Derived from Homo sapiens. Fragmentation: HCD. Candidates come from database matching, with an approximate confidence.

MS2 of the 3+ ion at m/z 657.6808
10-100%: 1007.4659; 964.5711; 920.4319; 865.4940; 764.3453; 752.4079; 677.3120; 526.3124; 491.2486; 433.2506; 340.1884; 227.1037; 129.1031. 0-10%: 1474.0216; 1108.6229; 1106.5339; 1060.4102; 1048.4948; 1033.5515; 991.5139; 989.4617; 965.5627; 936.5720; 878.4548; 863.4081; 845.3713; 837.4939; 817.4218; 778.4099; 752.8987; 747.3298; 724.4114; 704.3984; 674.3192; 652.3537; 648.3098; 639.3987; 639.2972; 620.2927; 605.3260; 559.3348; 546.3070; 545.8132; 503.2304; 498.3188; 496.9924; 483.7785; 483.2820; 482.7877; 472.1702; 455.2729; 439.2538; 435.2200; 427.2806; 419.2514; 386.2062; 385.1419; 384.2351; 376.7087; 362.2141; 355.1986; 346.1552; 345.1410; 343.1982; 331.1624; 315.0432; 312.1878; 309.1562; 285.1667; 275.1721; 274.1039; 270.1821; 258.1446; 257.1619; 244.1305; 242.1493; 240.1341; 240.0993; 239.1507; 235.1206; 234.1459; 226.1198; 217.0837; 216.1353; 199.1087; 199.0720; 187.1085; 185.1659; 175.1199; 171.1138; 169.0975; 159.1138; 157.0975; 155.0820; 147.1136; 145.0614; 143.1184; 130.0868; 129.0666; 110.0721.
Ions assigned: y1 +K = 147.1136; y2 +Q = 275.1721; y4 +SE = 491.2486; y5 +E = 620.2927; y6 +G = 677.3120; y7 +S = 764.3453; y8 +V = 863.4081; y9 +G = 920.4319; y10 +S = 1007.4659; y11 +V = 1106.5339; b1 +[+43.0058]-L = 157.0975; b9 = 964.5711; b9^2 = 482.7877; b10^2 +S = 526.3124; b11 +G = 1108.6229; y1-NH3 = 130.0868; y2-H2O = 257.1619; y2-NH3 = 258.1446; y3-H2O = 386.2062; y7-NH3 = 747.3298; y10-H2O = 989.4617; b11-H2O^2 = 545.8132; b11-NH3^2 = 546.3070; a1 = 129.1031; int. VSG-H2O = 226.1198; int. AAP = 240.1341; int. VAA = 242.1493; int. VSG = 244.1305; int. SGE = 274.1039; int. SGVS = 331.1624; int. PEI = 340.1884; int. VSGV = 343.1982; int. SEQ = 345.1410; int. PEIV = 439.2538
Peptide candidates:
- [+43.0058]-LKVAAPEIVSGVSGESEQK [favoured]
- LK[+43.0058]VAAPEIVSGVSGESEQK [outside chance]
Source protein: Nuclear valosin-containing protein-like (NVL, O15381)
Organism: Homo sapiens